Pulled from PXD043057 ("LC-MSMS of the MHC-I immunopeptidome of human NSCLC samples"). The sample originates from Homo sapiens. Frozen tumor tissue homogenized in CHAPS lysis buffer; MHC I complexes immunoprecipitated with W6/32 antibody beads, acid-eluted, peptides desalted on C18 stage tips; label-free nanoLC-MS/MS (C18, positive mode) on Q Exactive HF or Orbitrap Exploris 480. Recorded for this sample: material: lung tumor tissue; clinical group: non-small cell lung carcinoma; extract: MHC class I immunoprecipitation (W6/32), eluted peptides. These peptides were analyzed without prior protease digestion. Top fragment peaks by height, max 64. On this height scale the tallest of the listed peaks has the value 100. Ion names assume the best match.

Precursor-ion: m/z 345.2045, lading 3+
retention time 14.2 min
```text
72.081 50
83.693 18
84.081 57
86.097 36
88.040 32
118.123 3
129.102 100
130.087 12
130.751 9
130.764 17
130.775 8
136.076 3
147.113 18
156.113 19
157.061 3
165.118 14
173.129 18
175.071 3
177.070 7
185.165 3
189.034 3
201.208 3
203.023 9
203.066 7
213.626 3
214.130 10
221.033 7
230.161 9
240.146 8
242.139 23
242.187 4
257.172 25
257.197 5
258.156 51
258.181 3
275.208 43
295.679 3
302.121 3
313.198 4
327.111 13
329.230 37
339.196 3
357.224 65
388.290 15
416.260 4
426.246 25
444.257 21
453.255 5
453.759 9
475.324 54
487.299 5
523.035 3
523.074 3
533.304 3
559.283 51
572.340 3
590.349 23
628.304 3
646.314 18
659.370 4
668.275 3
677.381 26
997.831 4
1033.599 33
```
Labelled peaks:
V immonium	72.08
K-NH3 immonium	84.08
L/I immonium	86.10
D immonium	88.04
y1-H2O	129.10
y1-NH3	130.09
y1	147.11
int. SD-CO	175.07
int. SD	203.07
b4-H2O^2	213.63
a2	230.16
b2-H2O	240.15
int. IK	242.19
y2-H2O	257.20
b2	258.16
y2-NH3	258.18
y2	275.21
y5^2	295.68
a3	329.23
y6^2	339.20
b3	357.22
y3	388.29
a4	416.26
b4-H2O	426.25
b4	444.26
y4	475.32
b5	559.28
y5-H2O	572.34
y5	590.35
b6-H2O	628.30
b6	646.31
y6-H2O	659.37
y6	677.38
parent	1033.60
First choice: RTVSDSIKK
Assignment confidence: 99%
Mods: none; Precursor mass error: -1.0 ppm; Organism: Homo sapiens; Precursor neutral mass: 1032.592 Da; Stretches of unproven order: R1-T2